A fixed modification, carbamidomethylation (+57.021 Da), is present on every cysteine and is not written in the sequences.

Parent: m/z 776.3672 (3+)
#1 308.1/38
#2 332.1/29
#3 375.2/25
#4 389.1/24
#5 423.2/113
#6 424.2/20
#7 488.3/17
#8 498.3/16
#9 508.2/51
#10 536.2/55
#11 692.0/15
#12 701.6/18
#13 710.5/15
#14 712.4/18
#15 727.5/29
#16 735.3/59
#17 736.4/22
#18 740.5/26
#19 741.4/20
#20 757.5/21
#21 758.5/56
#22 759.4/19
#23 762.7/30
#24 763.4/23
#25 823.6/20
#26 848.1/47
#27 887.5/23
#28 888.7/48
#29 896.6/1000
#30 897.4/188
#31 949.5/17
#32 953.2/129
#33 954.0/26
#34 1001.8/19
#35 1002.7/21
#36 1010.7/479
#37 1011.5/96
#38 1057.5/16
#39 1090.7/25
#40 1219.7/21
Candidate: FCDLPGIM[Dioxidation]QHFTIPASAFDK [0.40]
Fragment assignments:
308.1 b2
423.2 b3
424.2 b3 isotope
508.2 a4
536.2 b4
735.3 y7
736.4 y7 isotope
740.5 b12++
762.7 y13++
848.1 y15++
887.5 y16-H2O++
896.6 y16++
949.5 y9
953.2 y17++
1010.7 y18++

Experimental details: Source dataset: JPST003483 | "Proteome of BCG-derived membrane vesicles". The analysed material came from Mycobacterium tuberculosis variant bovis BCG. Sample conditions: strain: BCG; material: membrane vesicles; extract: SDS-PAGE in-gel tryptic digest. Peptides were produced with trypsin as the protease. Source instrument: LTQ Orbitrap Velos Pro. MS2 resolution: low (0.5 m/z tolerance).